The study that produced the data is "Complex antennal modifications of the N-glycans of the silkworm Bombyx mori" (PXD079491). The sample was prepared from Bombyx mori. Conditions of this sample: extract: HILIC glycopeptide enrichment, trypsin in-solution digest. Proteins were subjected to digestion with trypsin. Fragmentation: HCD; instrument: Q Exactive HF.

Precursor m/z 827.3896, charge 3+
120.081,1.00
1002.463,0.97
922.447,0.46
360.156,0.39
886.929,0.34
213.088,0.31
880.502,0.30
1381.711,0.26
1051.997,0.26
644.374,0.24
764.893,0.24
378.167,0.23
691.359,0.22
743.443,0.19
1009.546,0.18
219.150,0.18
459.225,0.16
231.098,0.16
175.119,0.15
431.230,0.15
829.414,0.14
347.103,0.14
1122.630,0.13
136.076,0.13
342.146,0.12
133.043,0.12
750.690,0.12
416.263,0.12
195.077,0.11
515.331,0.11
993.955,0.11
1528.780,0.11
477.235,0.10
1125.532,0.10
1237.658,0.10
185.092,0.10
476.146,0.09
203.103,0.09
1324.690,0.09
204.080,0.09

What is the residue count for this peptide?
Residues: 21.

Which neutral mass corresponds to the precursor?
A neutral mass of 2479.147 Da follows from (m/z − 1.00728) × 3.

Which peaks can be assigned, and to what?
| m/z | ion |
|---|---|
| 175.119 | y1 |
| 416.263 | y3 |
| 515.331 | y4 |
| 644.374 | y5 |
| 743.443 | y6 |
| 880.502 | y7 |
| 1009.546 | y8 |
| 1122.630 | y9 |
| 1237.658 | y10 |
| 1324.690 | y11 |
| 1381.711 | y12 |
| 691.359 | y12^2 |
| 1528.780 | y13 |
| 764.893 | y13^2 |
| 829.414 | y14^2 |
| 886.929 | y15^2 |
| 922.447 | y16^2 |
| 1002.463 | y17^2 |
| 1051.997 | y18^2 |
| 1125.532 | y19^2 |
| 750.690 | y19^3 |
| 231.098 | b2 |
| 378.167 | b3 |
| 477.235 | b4 |
| 993.955 | y17-NH3^2 |
| 213.088 | b2-H2O |
| 360.156 | b3-H2O |
| 459.225 | b4-H2O |
| 203.103 | a2 |
| 347.103 | int C[Carbamidomethyl]AD |
| 476.146 | int C[Carbamidomethyl]ADE |
| 120.081 | immonium F |
| 133.043 | immonium C(cam) |

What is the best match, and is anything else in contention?
ETFVC[Carbamidomethyl]ADEFGSDLEHVEVLQR
Chance of being right: 0.99